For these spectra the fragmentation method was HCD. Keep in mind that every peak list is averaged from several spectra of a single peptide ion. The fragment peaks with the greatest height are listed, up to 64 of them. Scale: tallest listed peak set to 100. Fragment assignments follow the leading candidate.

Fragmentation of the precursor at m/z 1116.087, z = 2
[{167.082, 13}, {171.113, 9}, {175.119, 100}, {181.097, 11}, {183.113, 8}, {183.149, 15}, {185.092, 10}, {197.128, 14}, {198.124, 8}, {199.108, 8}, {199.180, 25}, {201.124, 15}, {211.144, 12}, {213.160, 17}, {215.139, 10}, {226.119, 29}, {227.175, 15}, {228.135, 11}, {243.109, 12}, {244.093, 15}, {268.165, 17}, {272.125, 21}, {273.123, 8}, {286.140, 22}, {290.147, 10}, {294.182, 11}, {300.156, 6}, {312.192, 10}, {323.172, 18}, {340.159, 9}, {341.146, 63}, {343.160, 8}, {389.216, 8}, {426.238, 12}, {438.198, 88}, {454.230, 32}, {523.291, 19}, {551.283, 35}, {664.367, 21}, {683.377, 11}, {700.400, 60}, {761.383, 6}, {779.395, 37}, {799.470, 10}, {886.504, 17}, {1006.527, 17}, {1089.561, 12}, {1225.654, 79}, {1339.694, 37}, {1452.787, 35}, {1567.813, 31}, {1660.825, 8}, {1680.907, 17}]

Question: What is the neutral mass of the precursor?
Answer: It comes to 2230.159 Da, via (m/z − 1.00728) × 2.

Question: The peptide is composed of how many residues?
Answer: It has 20 residues.

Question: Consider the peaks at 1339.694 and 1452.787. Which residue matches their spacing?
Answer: The distance between the peaks is 113.093, which fits the residue mass of leucine or isoleucine (L/I), 113.084.

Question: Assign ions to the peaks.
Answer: [(171.113, "PT-CO internal"), (175.119, "y1"), (181.097, "PT-H2O internal"), (197.128, "VP internal"), (198.124, "PQ-CO internal"), (199.108, "PT internal"), (199.180, "LI-CO internal"), (213.160, "LV internal"), (215.139, "TL internal"), (226.119, "PQ internal"), (227.175, "LI internal"), (228.135, "LN internal"), (243.109, "NQ internal"), (244.093, "QD internal"), (273.123, "y2-NH3"), (290.147, "y2"), (294.182, "PTL-H2O internal"), (312.192, "PTL internal"), (323.172, "b3"), (340.159, "PNQ internal"), (341.146, "PQD internal"), (343.160, "DLN internal"), (389.216, "y3"), (438.198, "b4"), (454.230, "PQDL internal"), (523.291, "a5"), (551.283, "b5"), (664.367, "b6"), (683.377, "y6-NH3"), (700.400, "y6"), (761.383, "b7-H2O"), (779.395, "b7"), (799.470, "y7"), (886.504, "y8"), (1006.527, "b9"), (1225.654, "y11"), (1339.694, "y12"), (1452.787, "y13"), (1567.813, "y14"), (1680.907, "y15")]

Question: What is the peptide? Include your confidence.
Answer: PPQDLIDLNPNQSVPTLVDR - confident

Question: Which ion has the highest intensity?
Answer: m/z 175.119 is y1: the last residue (R), charge 1+.

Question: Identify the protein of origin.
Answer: Stringent starvation protein A (sspA, P0ACA3), residues 46 to 65.

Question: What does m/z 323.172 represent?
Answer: The peak at m/z 323.172 is the ion b3, which here means the first 3 residues (PPQ), charge 1+.